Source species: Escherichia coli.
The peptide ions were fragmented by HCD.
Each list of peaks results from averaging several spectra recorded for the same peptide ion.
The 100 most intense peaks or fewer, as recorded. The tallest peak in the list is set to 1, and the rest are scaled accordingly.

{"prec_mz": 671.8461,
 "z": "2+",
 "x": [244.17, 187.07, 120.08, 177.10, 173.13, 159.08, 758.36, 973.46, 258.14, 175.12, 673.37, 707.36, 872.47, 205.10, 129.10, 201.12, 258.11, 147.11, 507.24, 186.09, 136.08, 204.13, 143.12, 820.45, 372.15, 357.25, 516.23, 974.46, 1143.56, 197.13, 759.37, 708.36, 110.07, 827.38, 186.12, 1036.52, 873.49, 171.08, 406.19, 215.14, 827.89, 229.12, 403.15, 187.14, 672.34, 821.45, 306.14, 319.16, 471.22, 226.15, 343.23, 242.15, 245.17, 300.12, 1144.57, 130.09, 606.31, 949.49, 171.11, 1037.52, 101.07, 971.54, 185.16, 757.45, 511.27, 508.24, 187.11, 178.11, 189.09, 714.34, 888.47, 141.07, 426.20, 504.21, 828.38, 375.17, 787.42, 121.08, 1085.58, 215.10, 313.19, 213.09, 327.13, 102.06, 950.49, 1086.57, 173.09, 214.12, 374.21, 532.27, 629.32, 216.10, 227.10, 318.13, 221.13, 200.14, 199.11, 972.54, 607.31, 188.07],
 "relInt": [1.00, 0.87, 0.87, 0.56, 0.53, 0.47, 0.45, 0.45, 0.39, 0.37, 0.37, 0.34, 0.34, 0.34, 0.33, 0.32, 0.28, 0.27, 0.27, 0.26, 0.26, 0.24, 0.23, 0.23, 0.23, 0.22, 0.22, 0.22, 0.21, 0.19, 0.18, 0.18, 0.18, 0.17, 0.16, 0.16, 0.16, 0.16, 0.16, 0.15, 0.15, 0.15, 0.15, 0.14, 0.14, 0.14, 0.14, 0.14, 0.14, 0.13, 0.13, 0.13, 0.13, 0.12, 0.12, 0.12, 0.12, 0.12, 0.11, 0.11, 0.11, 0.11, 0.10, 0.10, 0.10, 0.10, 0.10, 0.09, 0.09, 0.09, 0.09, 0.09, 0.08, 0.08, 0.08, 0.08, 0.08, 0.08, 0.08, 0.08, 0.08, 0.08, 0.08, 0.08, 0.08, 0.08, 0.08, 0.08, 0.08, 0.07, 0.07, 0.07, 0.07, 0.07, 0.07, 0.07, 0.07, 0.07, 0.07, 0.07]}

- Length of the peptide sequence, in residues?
  It contains 13 residues.

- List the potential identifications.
  DAANVDTDAIIPK
Probability correct: 99%
Other contenders: none

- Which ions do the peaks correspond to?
  y1-18 at 129.10; y1-17 at 130.09; y1 at 147.11; a2 at 159.08; b2 at 187.07; b2 M+1 at 188.07; y2-18 at 226.15; y2 at 244.17; y2 M+1 at 245.17; b3 at 258.11; y3 at 357.25; b4 at 372.15; internal-DTDA at 403.15; b5 at 471.22; y7 at 757.45; y8 at 872.47; y8 M+1 at 873.49; y9 at 971.54; y9 M+1 at 972.54; y10 at 1085.58; y10 M+1 at 1086.57